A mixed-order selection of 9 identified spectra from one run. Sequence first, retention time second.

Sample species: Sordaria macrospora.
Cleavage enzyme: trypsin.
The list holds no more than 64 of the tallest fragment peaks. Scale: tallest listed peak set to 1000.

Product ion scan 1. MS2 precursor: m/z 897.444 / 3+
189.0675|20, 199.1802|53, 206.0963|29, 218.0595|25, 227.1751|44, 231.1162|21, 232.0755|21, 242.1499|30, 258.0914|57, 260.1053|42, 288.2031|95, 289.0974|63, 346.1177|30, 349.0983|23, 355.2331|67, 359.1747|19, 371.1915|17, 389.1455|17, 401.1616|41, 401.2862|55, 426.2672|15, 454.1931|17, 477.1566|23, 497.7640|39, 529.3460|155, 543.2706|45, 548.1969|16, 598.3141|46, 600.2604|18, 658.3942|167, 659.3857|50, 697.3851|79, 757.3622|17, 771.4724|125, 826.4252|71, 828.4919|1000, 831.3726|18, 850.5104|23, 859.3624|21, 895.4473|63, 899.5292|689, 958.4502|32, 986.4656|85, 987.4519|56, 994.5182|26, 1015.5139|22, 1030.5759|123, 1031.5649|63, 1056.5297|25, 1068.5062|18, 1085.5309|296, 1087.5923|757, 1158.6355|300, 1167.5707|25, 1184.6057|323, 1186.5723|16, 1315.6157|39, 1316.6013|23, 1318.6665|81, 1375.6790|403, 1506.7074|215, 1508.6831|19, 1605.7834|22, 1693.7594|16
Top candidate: LLQAGDVEC(+57.02)VVMGC(+57.02)AGMAGLEQIIR
Est. probability: 0.99
Could also be: none
Annotated peaks:
828.49 y7
1087.59 y10
899.53 y8
1375.68 y13
1184.61 b11
1158.64 y11
1085.53 b10
1506.71 y14
658.39 y5
529.35 y4
771.47 y6
1030.58 y9
288.20 y2
986.47 b9
1318.67 y12
697.39 b7
826.43 b8
355.23 b3
289.10 int GC(+57.02)A
401.29 y3
199.18 a2
598.31 b6
227.18 b2
260.11 int C(+57.02)V
1315.62 b12
242.15 int LQ
346.12 int GC(+57.02)AG
1167.57 b11-NH3
218.06 int GC(+57.02)
349.10 int MGC(+57.02)
1605.78 y15
231.12 int VM
232.08 int C(+57.02)A
189.07 int MG
359.17 int C(+57.02)VV
1068.51 b10-NH3
371.19 int LEQ
389.15 int VEC(+57.02)
426.27 b4
tR = 101.2 min

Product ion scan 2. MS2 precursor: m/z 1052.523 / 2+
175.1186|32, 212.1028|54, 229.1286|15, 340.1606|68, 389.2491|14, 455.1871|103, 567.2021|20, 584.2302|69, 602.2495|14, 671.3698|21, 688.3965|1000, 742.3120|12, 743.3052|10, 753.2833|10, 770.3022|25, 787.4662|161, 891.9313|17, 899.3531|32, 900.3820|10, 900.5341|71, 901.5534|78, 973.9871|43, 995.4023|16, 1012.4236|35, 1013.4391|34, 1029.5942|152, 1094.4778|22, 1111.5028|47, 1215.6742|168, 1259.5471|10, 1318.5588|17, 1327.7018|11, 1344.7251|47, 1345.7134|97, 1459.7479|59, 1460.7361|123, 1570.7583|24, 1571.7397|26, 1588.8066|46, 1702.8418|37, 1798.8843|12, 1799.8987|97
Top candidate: SAFPNQDEWELVPTTTIR
Est. probability: 0.99
Could also be: none
Annotated peaks:
688.40 y6
1215.67 y10
787.47 y7
1029.59 y9
455.19 int PNQD
584.23 int PNQDE
340.16 int PNQ
1459.75 y12
212.10 int PN
1344.73 y11
175.12 y1
1570.76 y13-NH3
671.37 y6-NH3
389.25 y3
1798.88 y15
742.31 b7-H2O
1327.70 y11-NH3
743.31 b7-NH3
tR = 76.1 min

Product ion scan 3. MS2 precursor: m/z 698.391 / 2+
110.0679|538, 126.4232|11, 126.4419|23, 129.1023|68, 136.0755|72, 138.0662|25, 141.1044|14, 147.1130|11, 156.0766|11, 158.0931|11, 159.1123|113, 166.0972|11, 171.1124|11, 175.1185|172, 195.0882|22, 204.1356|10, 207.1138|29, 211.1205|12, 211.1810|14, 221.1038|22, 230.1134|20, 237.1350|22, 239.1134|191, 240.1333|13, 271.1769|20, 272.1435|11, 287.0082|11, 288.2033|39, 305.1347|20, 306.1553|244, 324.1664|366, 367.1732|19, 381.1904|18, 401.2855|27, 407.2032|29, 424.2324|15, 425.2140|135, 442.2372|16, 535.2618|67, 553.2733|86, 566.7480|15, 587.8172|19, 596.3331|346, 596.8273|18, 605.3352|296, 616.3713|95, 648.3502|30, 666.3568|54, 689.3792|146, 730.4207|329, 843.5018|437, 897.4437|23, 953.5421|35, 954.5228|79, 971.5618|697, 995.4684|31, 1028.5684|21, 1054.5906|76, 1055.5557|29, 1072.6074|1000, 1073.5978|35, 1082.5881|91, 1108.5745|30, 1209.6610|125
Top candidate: SVHTQLNSQIIR
Est. probability: 0.99
Could also be: none
Annotated peaks:
1072.61 y9
971.56 y8
843.50 y7
324.17 b3
596.33 y10-H2O(2+)
730.42 y6
605.34 y10(2+)
306.16 b3-H2O
239.11 int HT
175.12 y1
689.38 prec-H2O(2+)
425.21 b4
1209.66 y10
159.11 a2
616.37 y5
553.27 b5
1054.59 y9-H2O
535.26 b5-H2O
666.36 b6
288.20 y2
953.54 y8-H2O
1108.57 b10
648.35 b6-H2O
407.20 b4-H2O
401.29 y3
237.14 int VH
221.10 int HT-H2O
271.18 y2-NH3
230.11 int TQ
367.17 int HTQ
596.83 y10-NH3(2+)
211.12 int HT-CO
158.09 y1-NH3
tR = 22.9 min

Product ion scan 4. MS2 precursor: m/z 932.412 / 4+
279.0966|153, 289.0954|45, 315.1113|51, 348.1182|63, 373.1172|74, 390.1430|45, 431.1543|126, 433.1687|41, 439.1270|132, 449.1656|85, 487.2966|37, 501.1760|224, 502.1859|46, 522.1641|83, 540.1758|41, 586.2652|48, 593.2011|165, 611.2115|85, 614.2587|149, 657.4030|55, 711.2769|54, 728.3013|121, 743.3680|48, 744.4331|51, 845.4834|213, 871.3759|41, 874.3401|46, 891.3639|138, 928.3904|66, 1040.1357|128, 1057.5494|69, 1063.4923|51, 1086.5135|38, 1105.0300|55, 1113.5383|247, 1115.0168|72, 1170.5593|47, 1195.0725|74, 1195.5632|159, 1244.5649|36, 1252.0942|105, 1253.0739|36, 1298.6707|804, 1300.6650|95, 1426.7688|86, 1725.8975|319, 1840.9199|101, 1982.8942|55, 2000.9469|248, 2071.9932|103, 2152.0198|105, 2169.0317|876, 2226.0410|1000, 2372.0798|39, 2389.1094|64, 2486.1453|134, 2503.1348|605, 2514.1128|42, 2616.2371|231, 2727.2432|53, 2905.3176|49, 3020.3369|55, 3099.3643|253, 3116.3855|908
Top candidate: DYC(+57.02)TAPDC(+57.02)QINYGPAC(+57.02)DGNQKPSGPDTSGISRPK
Est. probability: 0.99
Could also be: none
Annotated peaks:
2226.04 y22
3116.39 y29
2169.03 y21
1298.67 y13
2503.13 y24
1725.90 y17
3099.36 y29-NH3
2000.95 y19
1113.54 y22(2+)
2616.24 y25
501.18 int PDC(+57.02)Q
845.48 y8
593.20 b5-H2O
279.10 b2
614.26 int PDC(+57.02)QI
2486.15 y24-NH3
439.13 b3
728.30 int PDC(+57.02)QIN
2152.02 y21-NH3
1252.09 y24(2+)
2071.99 y20
1840.92 y18
1426.77 y14
611.21 b5
522.16 b4-H2O
1195.07 y23(2+)
373.12 int PDC(+57.02)
1057.55 y10
2389.11 y23
1105.03 y22-NH3(2+)
657.40 y6
2727.24 y26-NH3
744.43 y7
289.10 int C(+57.02)Q
540.18 b4
2372.08 y23-NH3
487.30 y4
tR = 40.3 min

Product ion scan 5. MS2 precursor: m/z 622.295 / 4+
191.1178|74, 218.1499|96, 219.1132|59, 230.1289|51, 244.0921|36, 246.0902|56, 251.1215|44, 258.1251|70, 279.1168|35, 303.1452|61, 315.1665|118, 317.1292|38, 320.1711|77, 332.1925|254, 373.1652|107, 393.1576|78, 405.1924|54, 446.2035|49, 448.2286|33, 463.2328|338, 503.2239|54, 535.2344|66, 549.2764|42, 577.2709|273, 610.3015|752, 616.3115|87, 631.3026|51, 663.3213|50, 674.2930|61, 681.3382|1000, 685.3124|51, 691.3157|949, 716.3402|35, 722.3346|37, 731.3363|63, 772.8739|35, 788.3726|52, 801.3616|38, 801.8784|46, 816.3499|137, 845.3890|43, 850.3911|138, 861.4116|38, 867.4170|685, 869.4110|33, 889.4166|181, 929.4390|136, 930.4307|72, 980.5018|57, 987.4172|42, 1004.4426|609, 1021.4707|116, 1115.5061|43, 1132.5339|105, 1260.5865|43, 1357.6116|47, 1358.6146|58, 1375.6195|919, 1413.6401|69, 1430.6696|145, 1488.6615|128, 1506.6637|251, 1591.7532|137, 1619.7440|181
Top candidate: YRQENPTDKQDMLWAFMNAK
Est. probability: 0.99
Could also be: none
Annotated peaks:
681.34 y6
691.32 b5
1375.62 b11
610.30 y5
867.42 y7
1004.44 b8
463.23 y4
577.27 b4
332.19 y3
1506.66 b12
1619.74 b13
889.42 b7
850.39 y7-NH3
1591.75 a13
1488.66 b12-H2O
315.17 y3-NH3
1132.53 b9
218.15 y2
393.16 int FMN
320.17 b2
191.12 int AF-CO
258.13 int WA
303.15 b2-NH3
674.29 b5-NH3
219.11 int AF
1358.61 b11-H2O M+1
980.50 y8
246.09 int MN
503.22 int KQDM
405.19 int WAF
788.37 b6
230.13 int WA-CO
685.31 int PTDKQD
663.32 a5
446.20 y4-NH3
1357.61 b11-H2O
251.12 int FM-CO
1260.59 b10
1115.51 b9-NH3
549.28 a4
987.42 b8-NH3
317.13 int MNA
244.09 int EN
279.12 int FM
448.23 b3
tR = 59.2 min

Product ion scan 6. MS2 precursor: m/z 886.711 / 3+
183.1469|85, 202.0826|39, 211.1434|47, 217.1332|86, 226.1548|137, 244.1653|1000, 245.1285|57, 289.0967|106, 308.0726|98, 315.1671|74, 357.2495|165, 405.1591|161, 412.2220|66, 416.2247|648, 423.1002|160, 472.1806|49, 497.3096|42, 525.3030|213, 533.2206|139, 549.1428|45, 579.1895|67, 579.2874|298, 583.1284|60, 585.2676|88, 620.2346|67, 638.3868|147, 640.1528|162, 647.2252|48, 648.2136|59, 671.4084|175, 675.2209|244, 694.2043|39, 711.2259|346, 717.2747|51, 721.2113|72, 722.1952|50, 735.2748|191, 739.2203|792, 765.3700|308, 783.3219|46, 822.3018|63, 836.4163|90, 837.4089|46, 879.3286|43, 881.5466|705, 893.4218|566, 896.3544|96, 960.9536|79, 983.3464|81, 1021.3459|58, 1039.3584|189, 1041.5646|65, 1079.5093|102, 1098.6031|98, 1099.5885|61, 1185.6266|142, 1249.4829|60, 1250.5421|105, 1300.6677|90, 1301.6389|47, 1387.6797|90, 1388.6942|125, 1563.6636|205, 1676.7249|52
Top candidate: C(+57.02)M(+15.99)DC(+57.02)GVPFC(+57.02)QSDSGC(+57.02)PISNIIPK
Est. probability: 0.99
Could also be: none
Annotated peaks:
244.17 y2
739.22 b6
881.55 y8
711.23 a6
675.22 b6-CH4SO
525.30 int PISNI
735.27 int PFC(+57.02)QSD
671.41 y6
357.25 y3
640.15 b5
405.16 int PFC(+57.02)
423.10 b3
638.39 int PISNII
1185.63 y11
533.22 int PFC(+57.02)Q
226.15 y2-H2O
1388.69 y13 M+1
1098.60 y10
308.07 b2
1387.68 y13
1300.67 y12
983.35 b8
315.17 int ISN
721.21 b6-H2O
412.22 int PISN
1041.56 y9
583.13 b4
tR = 72.1 min

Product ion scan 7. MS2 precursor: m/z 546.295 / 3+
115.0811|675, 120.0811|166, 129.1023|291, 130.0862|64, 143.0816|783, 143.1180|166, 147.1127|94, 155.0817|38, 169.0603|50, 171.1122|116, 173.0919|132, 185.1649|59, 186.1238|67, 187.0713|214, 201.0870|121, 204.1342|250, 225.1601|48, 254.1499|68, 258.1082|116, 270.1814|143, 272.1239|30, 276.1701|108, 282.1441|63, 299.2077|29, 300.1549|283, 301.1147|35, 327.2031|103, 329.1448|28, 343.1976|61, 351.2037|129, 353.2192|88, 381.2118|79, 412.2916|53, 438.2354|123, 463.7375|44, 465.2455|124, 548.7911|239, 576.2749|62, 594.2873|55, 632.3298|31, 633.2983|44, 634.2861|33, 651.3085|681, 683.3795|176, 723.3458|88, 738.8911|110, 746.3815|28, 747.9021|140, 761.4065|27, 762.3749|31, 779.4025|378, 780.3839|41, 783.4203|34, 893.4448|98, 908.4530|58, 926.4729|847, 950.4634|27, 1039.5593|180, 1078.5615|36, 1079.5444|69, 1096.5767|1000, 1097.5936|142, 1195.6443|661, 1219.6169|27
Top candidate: AAEGLVGIFKGENFGK
Est. probability: 0.99
Could also be: none
Annotated peaks:
1096.58 y10
926.47 y8
143.08 b2
651.31 y6
1195.64 y11
779.40 y7
129.10 y1-H2O
300.15 int EGL
204.13 y2
548.79 y10(2+)
187.07 int EG
1039.56 y9
683.38 y13(2+)
120.08 Imm-F
143.12 int GL-CO
270.18 int GLV
747.90 y14(2+)
173.09 int AE-CO
351.20 y3
465.25 y4
201.09 int AE
258.11 int AEG
171.11 int GL
738.89 y14-H2O(2+)
276.17 int FK
327.20 int GLVG
147.11 y1
1079.54 y10-NH3
186.12 y2-H2O
130.09 y1-NH3
282.14 int EGL-H2O
576.27 y5-H2O
594.29 y5
169.06 int EG-H2O
463.74 y8(2+)
633.30 y6-H2O
1078.56 y10-H2O
301.11 int GEN
783.42 y15(2+)
634.29 y6-NH3
762.37 y7-NH3
272.12 b3
329.14 b4
tR = 56.5 min

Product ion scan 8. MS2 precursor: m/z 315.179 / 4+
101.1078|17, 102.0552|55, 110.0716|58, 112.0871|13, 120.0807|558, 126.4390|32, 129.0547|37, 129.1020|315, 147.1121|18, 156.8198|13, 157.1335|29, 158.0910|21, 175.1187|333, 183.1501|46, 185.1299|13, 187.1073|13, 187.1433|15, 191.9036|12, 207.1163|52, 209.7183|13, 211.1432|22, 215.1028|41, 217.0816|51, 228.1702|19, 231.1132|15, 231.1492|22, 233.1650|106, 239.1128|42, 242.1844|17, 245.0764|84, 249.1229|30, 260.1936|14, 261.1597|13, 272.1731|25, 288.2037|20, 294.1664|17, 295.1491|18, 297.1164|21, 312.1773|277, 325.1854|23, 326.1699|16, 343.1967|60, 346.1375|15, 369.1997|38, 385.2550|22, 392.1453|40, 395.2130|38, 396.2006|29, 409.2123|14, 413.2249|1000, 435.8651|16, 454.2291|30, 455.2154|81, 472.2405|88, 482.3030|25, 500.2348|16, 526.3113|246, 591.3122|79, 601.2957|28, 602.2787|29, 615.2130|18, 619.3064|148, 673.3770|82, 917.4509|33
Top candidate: IKVDEFITHR
Est. probability: 0.99
Could also be: none
Annotated peaks:
413.22 y3
120.08 Imm-F
175.12 y1
312.18 y2
526.31 y4
233.17 int FI-CO
472.24 int KVDE
245.08 int DE
673.38 y5
343.20 int KVD
110.07 Imm-H
102.06 Imm-E
207.12 y3(2+)
217.08 int DE-CO
239.11 int TH
215.10 int VD
392.15 int DEF
395.21 y3-H2O
917.45 y7
396.20 y3-NH3
158.09 y1-NH3
228.17 int KV
295.15 y2-NH3
294.17 y2-H2O
101.11 Imm-K
242.18 b2
261.16 int FI
112.09 Imm-R-NH3
187.11 int VD-CO
tR = 31.8 min

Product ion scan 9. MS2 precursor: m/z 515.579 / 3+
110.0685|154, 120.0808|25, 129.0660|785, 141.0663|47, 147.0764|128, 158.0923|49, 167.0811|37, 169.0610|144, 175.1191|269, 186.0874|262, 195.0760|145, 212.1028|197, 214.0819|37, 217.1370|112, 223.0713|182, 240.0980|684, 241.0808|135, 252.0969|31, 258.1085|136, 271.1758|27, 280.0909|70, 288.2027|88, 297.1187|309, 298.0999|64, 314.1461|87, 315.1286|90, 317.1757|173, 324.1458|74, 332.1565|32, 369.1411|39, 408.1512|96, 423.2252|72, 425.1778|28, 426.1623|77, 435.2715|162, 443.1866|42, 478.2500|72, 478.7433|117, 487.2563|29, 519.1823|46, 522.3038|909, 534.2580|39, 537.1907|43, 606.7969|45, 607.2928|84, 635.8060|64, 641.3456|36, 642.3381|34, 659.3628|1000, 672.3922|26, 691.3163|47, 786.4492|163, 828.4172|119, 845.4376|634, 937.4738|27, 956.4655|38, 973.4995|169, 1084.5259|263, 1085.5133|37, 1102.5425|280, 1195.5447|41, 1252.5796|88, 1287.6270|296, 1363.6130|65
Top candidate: EQGQEQWHSFLR
Est. probability: 0.99
Could also be: none
Annotated peaks:
659.36 y5
522.30 y4
240.10 b2-H2O
845.44 y6
297.12 b3-H2O
1287.63 y10
1102.54 y8
175.12 y1
1084.53 y8-H2O
186.09 int QG
973.50 y7
435.27 y3
258.11 b2
241.08 b2-NH3
828.42 y6-NH3
478.74 y7-NH3(2+)
315.13 b3
288.20 y2
314.15 int QGQ
607.29 y9-NH3(2+)
426.16 b4-NH3
324.15 int WH
478.25 y7-H2O(2+)
423.23 y6(2+)
298.10 b3-NH3
635.81 y10-NH3(2+)
158.09 y1-NH3
606.80 y9-H2O(2+)
443.19 b4
956.47 y7-NH3
1085.51 y8-NH3
641.35 y5-H2O
642.34 y5-NH3
487.26 y7(2+)
425.18 b4-H2O
271.18 y2-NH3
120.08 Imm-F
tR = 38.2 min